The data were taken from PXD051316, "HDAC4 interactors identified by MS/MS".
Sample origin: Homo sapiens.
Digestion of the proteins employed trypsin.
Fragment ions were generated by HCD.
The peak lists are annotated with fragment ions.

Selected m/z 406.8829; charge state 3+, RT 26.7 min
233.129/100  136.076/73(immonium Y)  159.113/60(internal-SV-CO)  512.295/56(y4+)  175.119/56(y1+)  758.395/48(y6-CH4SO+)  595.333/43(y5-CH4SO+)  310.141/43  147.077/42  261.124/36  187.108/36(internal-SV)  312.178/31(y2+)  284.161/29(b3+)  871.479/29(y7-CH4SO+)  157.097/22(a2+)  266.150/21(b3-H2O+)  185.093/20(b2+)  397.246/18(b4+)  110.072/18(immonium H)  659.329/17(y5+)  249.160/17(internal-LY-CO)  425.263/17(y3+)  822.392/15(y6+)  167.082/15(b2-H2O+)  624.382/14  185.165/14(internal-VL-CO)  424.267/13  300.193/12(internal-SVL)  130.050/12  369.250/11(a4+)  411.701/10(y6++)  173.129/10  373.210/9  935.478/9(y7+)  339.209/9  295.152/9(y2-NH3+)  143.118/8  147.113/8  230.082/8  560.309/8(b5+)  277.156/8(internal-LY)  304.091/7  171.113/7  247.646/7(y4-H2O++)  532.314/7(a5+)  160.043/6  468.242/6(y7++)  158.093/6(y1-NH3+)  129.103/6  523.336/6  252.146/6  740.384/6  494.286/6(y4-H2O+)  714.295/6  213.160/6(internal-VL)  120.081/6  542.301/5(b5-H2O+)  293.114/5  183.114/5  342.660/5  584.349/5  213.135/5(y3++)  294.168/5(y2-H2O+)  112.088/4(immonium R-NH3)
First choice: PSVLYM(ox)SLHR
Confidence: near certain
Elemental formula: C54H87N15O15S
Calculated monoisotopic mass: 1217.6227 Da
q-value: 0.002
Protein's organism: Homo sapiens
Observed mass: 1217.627 Da
Cleavage: one end was not made by the enzyme